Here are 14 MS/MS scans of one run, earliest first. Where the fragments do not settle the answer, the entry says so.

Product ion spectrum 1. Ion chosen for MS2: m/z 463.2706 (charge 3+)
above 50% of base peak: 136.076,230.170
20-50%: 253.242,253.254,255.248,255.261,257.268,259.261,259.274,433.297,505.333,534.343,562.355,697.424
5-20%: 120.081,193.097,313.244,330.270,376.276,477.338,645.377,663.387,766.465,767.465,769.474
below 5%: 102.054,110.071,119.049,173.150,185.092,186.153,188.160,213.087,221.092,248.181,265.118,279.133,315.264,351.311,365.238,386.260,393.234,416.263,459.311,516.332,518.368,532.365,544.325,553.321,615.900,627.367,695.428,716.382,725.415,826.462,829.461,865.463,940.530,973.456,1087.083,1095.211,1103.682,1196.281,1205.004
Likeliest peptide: K[+229.1629]FGYETGK[+229.1629] - 0.90
Mass error: -1.0 ppm | Cleavages seen: 6 of 7 | Observed mass: 1386.790 Da
Marked peaks:
376.276	y1
433.297	y2
534.343	y3
663.387	y4
505.333	b2
562.355	b3
725.415	b4
516.332	y3-H2O
645.377	y4-H2O
865.463	y6-H2O
330.270	a1
477.338	a2
697.424	a4
193.097	int GY-CO
221.092	int GY
102.054	imm E
120.081	imm F
136.076	imm Y
230.170	cleaved tag

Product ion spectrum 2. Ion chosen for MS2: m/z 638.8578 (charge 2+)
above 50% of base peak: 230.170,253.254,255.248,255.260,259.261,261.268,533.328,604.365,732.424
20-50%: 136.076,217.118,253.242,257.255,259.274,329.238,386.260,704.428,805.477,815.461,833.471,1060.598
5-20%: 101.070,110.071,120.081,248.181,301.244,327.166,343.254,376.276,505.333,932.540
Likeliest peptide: [+229.1629]-VGFAQTVQPT - 0.99
Mass error: -1.2 ppm | Cleavages seen: 8 of 9 | Observed mass: 1275.701 Da
Marked peaks:
217.118	y2
329.238	b1
386.260	b2
533.328	b3
604.365	b4
732.424	b5
833.471	b6
932.540	b7
1060.598	b8
327.166	y3-H2O
815.461	b6-H2O
301.244	a1
505.333	a3
704.428	a5
805.477	a6
101.070	imm Q
120.081	imm F
230.170	cleaved tag

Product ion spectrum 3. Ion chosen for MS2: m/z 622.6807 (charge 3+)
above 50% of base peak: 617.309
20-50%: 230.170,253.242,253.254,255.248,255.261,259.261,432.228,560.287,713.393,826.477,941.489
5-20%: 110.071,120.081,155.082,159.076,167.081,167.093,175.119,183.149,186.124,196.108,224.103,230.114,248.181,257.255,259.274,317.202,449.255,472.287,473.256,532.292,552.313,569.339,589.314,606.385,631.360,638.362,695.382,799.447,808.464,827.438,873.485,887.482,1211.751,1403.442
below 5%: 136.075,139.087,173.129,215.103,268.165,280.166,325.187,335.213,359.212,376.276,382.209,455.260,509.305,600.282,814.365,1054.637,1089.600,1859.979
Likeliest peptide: [+229.1629]-SN[+0.9840]QGPLNVLGSPPTVR - 0.99
Mass error: -0.4 ppm | Cleavages seen: 11 of 15 | Observed mass: 1865.020 Da
Marked peaks:
175.119	y1
472.287	y4
569.339	y5
713.393	y7
826.477	y8
317.202	b1
432.228	b2
560.287	b3
617.309	b4
827.438	b6
941.489	b7
455.260	y4-NH3
552.313	y5-NH3
638.362	y6-H2O
695.382	y7-H2O
808.464	y8-H2O
600.282	b4-NH3
532.292	a3
589.314	a4
799.447	a6
155.082	int GP
268.165	int GPL
325.187	int PLN
382.209	int GPLN
230.170	cleaved tag

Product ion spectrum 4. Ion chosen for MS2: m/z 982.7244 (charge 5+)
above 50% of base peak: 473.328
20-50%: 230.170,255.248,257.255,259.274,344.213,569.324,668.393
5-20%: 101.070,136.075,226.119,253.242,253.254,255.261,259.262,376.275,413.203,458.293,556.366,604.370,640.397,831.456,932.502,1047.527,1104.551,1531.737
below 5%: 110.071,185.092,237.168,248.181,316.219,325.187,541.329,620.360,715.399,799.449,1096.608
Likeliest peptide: [+229.1629]-NPQVYTN[+0.9840]GLQADVHDK[+229.1629]PDQLEK[+229.1629]PLTM[+15.9949]QPSLDQMPK[+229.1629] - 0.85; else something else - 0.15
Mass error: +0.9 ppm | Cleavages seen: 10 of 34 | Observed mass: 4908.586 Da
Marked peaks:
376.275	y1
473.328	y2
237.168	y2(2+)
604.370	y3
344.213	b1
569.324	b3
668.393	b4
831.456	b5
932.502	b6
1047.527	b7
1104.551	b8
715.399	y4-NH3
316.219	a1
541.329	a3
640.397	a4
185.092	int PS
226.119	int PQ
325.187	int PQV
413.203	int PSLD
101.070	imm Q
110.071	imm H
136.075	imm Y
230.170	cleaved tag

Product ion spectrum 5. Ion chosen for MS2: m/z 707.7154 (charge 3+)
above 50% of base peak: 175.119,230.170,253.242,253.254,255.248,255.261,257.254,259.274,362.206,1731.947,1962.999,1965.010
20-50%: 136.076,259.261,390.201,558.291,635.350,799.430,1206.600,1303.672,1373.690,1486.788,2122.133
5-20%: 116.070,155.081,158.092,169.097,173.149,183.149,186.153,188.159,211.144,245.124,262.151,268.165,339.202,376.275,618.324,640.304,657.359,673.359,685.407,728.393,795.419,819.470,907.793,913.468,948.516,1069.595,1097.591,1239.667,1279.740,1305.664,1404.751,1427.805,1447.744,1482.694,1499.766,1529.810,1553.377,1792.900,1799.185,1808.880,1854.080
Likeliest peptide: [+229.1629]-C[+57.0215]PAVAAVGPVEALPIYSR plus a sodium ion in place of a proton (+21.982 Da), site not determined - 0.90
Observed mass: 2120.124 Da
Marked peaks:
175.119	y1
262.151	y2
635.350	y5
819.470	y7
1731.947	y17
390.201	b1
558.291	b3
657.359	b4
728.393	b5
799.430	b6
1486.788	b13
158.092	y1-NH3
245.124	y2-NH3
618.324	y5-NH3
1447.744	y14-NH3
362.206	a1
268.165	int PAV
339.202	int PAVA
136.076	imm Y
230.170	cleaved tag

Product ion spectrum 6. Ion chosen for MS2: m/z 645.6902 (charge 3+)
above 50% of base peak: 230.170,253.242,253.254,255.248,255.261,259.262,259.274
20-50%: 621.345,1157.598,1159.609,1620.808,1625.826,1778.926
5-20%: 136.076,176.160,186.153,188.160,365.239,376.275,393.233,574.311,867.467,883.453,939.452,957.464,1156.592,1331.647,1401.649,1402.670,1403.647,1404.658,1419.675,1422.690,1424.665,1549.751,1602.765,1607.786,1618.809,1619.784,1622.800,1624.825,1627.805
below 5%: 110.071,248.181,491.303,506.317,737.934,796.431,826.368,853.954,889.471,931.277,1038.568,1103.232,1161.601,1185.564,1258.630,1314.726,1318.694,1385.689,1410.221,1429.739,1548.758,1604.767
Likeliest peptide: not identified
Observed mass: 1934.049 Da

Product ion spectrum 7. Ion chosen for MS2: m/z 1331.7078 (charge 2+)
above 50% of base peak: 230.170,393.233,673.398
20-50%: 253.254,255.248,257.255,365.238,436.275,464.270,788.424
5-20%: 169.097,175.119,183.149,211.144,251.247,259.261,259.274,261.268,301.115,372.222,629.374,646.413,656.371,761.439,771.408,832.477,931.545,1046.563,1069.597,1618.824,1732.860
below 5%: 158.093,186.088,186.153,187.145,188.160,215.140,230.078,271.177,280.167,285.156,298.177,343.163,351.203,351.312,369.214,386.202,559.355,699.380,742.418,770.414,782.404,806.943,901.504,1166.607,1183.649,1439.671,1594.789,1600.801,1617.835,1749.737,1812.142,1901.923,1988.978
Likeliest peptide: [+229.1629]-YAPISAVDQASFNPALN[+0.9840]NAVTLR - 0.99
Mass error: +1.7 ppm | Cleavages seen: 13 of 22 | Observed mass: 2661.401 Da
Marked peaks:
175.119	y1
559.355	y5
673.398	y6
788.424	y7
901.504	y8
1069.597	y10
1183.649	y11
393.233	b1
464.270	b2
761.439	b5
832.477	b6
931.545	b7
1046.563	b8
158.093	y1-NH3
271.177	y2-NH3
372.222	y3-NH3
656.371	y6-NH3
770.414	y7-H2O
1166.607	y11-NH3
365.238	a1
436.275	a2
169.097	int AP
183.149	int PI-CO
186.088	int NA
187.145	int TL-CO
211.144	int PI
215.140	int TL
230.078	int N[+0.9840]N
280.167	int PIS-H2O
285.156	int NAV
298.177	int PIS
301.115	int N[+0.9840]NA
343.163	int VDQ
369.214	int APIS
386.202	int NAVT
230.170	cleaved tag

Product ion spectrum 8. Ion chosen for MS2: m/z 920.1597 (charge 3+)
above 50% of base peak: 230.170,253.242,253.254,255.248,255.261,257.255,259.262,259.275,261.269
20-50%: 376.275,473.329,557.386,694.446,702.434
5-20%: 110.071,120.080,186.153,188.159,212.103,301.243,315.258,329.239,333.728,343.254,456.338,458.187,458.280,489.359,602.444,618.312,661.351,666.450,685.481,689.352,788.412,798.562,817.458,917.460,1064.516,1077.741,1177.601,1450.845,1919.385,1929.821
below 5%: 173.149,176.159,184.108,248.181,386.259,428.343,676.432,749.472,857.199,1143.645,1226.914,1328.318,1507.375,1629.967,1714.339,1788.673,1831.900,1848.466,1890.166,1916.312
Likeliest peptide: [+229.1629]-VEC[+57.0215]AVEFLEDYK[+229.1629]N[+0.9840]GTAPK[+229.1629] - 0.90
Mass error: +2.5 ppm | Cleavages seen: 12 of 17 | Observed mass: 2757.457 Da
Marked peaks:
376.275	y1
473.329	y2
702.434	y5
817.458	y6
329.239	b1
458.280	b2
618.312	b3
689.352	b4
788.412	b5
917.460	b6
1064.516	b7
1177.601	b8
301.243	a1
661.351	a4
120.080	imm F
230.170	cleaved tag

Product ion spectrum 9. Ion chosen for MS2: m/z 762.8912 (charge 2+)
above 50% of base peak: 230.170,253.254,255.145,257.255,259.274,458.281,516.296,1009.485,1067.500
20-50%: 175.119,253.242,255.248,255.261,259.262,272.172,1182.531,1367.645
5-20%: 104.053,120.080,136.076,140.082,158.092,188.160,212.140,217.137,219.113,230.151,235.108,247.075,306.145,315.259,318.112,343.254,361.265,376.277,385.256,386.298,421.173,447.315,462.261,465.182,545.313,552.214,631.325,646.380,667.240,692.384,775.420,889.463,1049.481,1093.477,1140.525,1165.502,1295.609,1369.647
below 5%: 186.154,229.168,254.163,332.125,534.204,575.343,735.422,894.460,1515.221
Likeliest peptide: [+229.1629]-LN[+0.9840]SFAMDMIPR - 0.99
Mass error: -0.0 ppm | Cleavages seen: 9 of 10 | Observed mass: 1523.768 Da
Marked peaks:
175.119	y1
272.172	y2
385.256	y3
516.296	y4
631.325	y5
1067.500	y9
1182.531	y10
343.254	b1
458.281	b2
545.313	b3
692.384	b4
894.460	b6
1009.485	b7
1140.525	b8
158.092	y1-NH3
254.163	y2-H2O
255.145	y2-NH3
1165.502	y10-NH3
315.259	a1
219.113	int FA
235.108	int SF
247.075	int MD
306.145	int SFA
318.112	int AMD
421.173	int N[+0.9840]SFA
465.182	int FAMD
104.053	imm M
120.080	imm F
230.170	cleaved tag

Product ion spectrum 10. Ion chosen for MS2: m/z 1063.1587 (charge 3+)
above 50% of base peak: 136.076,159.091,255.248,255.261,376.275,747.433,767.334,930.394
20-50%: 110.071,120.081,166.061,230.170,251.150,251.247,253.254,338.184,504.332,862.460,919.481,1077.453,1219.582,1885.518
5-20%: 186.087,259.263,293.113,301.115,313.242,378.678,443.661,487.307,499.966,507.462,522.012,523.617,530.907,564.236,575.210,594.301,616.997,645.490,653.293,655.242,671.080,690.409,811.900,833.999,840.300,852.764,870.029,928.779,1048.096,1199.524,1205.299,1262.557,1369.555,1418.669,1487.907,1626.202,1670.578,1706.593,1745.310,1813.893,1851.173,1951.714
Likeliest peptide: IHSEDANYFYELWTAQGDQGDGWQK[+229.1629] - 0.99
Mass error: +0.7 ppm | Cleavages seen: 15 of 24 | Observed mass: 3186.454 Da
Marked peaks:
376.275	y1
504.332	y2
690.409	y3
747.433	y4
862.460	y5
919.481	y6
1219.582	y9
1418.669	y11
251.150	b2
338.184	b3
653.293	b6
767.334	b7
930.394	b8
1077.453	b9
1369.555	b11
487.307	y2-NH3
564.236	b5-H2O
186.087	int AN
293.113	int YE
301.115	int DAN
110.071	imm H
120.081	imm F
136.076	imm Y
159.091	imm W
230.170	cleaved tag

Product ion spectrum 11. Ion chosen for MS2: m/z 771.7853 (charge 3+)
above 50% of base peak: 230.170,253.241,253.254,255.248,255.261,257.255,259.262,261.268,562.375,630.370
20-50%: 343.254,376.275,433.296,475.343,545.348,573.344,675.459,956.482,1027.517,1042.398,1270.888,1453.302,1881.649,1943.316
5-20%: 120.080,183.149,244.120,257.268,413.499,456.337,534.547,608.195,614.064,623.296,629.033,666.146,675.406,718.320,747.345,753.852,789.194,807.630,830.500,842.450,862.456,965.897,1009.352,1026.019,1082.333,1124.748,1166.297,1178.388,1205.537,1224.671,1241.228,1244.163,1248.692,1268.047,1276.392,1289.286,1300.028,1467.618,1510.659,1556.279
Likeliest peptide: [+229.1629]-ETLGPN[+0.9840]NAQTVGLLLSVK[+229.1629] - 0.90; else [+229.1629]-ETLGPNN[+0.9840]AQTVGLLLSVK[+229.1629] - 0.10
Mass error: -0.7 ppm | Cleavages seen: 9 of 17 | Observed mass: 2312.334 Da
Marked peaks for the first candidate:
376.275	y1
475.343	y2
562.375	y3
675.459	y4
573.344	b3
630.370	b4
842.450	b6
956.482	b7
1027.517	b8
545.348	a3
230.170	cleaved tag

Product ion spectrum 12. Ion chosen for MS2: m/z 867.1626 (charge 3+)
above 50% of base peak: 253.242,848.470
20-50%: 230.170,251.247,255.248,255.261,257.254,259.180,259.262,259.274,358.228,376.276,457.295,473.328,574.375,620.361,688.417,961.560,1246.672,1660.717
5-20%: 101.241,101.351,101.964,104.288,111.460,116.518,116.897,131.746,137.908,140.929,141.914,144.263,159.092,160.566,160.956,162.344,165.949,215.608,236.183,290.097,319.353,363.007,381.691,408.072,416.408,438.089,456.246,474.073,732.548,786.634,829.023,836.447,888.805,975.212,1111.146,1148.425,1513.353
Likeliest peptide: [+229.1629]-QVYLDIIGDPPSGITINPTK[+229.1629] - 0.80; else [+229.1629]-QVYLDIIGDPPSGITINTPK[+229.1629] - 0.10
Observed mass: 2598.466 Da
Marked peaks for the first candidate:
376.276	y1
574.375	y3
688.417	y4
358.228	b1
457.295	b2
620.361	b3
848.470	b5
961.560	b6
456.246	int PSGIT
230.170	cleaved tag

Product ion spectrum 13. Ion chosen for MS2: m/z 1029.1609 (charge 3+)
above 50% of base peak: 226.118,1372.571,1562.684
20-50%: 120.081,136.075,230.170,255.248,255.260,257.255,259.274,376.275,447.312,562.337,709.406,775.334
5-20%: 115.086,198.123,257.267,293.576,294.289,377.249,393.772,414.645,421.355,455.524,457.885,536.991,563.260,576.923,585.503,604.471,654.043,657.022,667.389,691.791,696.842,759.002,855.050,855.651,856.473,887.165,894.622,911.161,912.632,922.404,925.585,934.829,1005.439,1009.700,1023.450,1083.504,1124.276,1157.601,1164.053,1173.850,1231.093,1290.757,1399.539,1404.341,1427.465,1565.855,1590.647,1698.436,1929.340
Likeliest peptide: ENYRPDFTYADFAPQLTAEFFDAK[+229.1629] - 0.90
Mass error: -3.2 ppm | Cleavages seen: 11 of 23 | Observed mass: 3084.461 Da
Marked peaks:
376.275	y1
447.312	y2
562.337	y3
709.406	y4
856.473	y5
1157.601	y8
563.260	b4
775.334	b6
922.404	b7
1023.450	b8
1372.571	b11
1005.439	b8-H2O
120.081	imm F
136.075	imm Y
230.170	cleaved tag

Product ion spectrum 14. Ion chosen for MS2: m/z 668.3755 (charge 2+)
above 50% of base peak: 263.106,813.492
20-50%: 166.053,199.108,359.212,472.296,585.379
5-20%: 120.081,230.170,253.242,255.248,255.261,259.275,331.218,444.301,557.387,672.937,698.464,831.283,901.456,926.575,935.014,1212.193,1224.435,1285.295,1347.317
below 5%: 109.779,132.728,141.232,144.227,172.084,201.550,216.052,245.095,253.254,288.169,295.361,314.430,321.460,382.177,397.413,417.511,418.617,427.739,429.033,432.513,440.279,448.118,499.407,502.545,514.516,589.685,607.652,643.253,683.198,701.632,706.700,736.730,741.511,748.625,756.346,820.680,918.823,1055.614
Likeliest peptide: [+229.1629]-EILLDIFPM[+15.9949] - 0.99
Mass error: +0.4 ppm | Cleavages seen: 8 of 8 | Observed mass: 1334.736 Da
Marked peaks:
166.053	y1
263.106	y2
359.212	b1
472.296	b2
585.379	b3
698.464	b4
813.492	b5
926.575	b6
199.108	y2-CH4SO
245.095	y2-H2O
331.218	a1
444.301	a2
557.387	a3
120.081	imm F
230.170	cleaved tag

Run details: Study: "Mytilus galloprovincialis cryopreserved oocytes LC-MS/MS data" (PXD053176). Material from Mytilus galloprovincialis was analysed. Experimental condition: material: oocytes; multiplexed conditions: seawater control, DMSO 1.5 M, ethylene glycol 1.5 M, each cryoprotectant with flash freezing or monitored slow freezing; fraction: 5. Protease: trypsin. The instrument used was LTQ Orbitrap Elite.